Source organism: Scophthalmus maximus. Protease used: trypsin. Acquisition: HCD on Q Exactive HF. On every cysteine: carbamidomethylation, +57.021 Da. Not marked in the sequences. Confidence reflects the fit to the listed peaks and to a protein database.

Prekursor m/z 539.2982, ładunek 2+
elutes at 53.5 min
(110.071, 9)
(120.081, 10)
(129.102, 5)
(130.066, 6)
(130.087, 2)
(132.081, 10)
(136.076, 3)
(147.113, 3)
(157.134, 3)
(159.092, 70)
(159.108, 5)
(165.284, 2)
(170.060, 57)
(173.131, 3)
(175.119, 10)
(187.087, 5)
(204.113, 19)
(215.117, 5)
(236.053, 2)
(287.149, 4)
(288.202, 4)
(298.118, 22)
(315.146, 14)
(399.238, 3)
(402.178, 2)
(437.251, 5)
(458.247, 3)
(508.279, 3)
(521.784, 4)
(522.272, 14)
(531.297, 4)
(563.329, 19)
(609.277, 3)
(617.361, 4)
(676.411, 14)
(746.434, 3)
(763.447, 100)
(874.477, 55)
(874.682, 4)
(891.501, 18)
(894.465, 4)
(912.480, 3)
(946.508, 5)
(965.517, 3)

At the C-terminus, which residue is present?
Arginine, symbol R.

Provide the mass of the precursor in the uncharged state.
1076.582 Da = 2 × (m/z − 1.00728).

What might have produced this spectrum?
WQSIFQLR
Estimated confidence: 99%

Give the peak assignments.
120.081 is F immonium; 159.092 is W immonium; 175.119 is y1; 287.149 is a2; 288.202 is y2; 298.118 is b2-NH3; 315.146 is b2; 399.238 is y3-NH3; 402.178 is b3; 437.251 is y7-H2O++; 563.329 is y4; 676.411 is y5; 763.447 is y6; 874.477 is y7-NH3; 891.501 is y7

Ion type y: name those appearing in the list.
y1, y2, y4, y5, y6 and y7.

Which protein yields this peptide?
tRNA-dihydrouridine(20a/20b) synthase [NAD(P)+]-like (SMAX5B_013448, A0A2U9B5Q2), residues 353 to 360; it is shared, with other genes numbering 2.

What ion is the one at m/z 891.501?
m/z 891.501 is due to y7, that is, the last 7 residues (QSIFQLR), charge 1+.

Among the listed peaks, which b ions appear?
b2 and b3.